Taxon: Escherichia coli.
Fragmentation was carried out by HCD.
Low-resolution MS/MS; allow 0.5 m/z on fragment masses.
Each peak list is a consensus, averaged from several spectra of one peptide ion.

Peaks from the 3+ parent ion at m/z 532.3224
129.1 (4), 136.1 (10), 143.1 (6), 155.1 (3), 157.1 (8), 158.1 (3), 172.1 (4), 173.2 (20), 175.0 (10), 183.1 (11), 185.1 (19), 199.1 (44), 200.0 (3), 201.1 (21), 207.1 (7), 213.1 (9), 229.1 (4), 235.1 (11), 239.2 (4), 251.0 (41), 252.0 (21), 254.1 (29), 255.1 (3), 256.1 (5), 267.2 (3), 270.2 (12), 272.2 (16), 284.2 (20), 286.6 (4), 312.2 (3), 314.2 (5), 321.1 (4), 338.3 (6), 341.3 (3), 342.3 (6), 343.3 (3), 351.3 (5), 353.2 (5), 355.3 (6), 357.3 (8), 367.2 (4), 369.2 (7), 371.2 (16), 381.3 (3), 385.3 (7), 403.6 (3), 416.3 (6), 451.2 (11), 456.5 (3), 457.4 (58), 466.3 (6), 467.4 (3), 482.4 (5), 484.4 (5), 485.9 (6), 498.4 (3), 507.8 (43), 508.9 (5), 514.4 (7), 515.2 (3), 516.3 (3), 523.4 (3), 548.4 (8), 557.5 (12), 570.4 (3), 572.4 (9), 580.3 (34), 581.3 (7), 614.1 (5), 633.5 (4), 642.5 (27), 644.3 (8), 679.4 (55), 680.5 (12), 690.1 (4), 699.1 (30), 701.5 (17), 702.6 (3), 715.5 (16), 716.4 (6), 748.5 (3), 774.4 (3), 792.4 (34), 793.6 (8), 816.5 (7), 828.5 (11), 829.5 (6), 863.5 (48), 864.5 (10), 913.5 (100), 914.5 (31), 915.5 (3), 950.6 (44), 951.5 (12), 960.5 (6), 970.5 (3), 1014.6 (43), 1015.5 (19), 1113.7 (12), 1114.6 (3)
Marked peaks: y1-H2O+ at 157.1; y1+ at 175.0; b2+ at 199.1; a3+ at 284.2; b3+ at 312.2; b4+ at 369.2; y3+ at 416.3; y8++ at 457.4; b5+ at 482.4; y9++ at 507.8; y10++ at 557.5; y5+ at 572.4; y11++ at 614.1; y12++ at 642.5; y13++ at 699.1; y6+ at 701.5; y6+ 13C at 702.6; y14++ at 748.5; y7+ at 816.5; y8+ at 913.5; y8+ 13C at 914.5; y9+ at 1014.6; y9+ 13C at 1015.5; y10+ at 1113.7; y10+ 13C at 1114.6
Top hit: VVLGLVTPDEGVIKR
Chance of being right: 99%
Lower-ranked matches: none in contention
PTMs: none
Molecular formula: C72H127N19O21
Monoisotopic mass: 1593.9454 Da
Share of listed intensity explained: 41%
Species: Escherichia coli
Residues the ladder does not order: G11-V12, I13-K14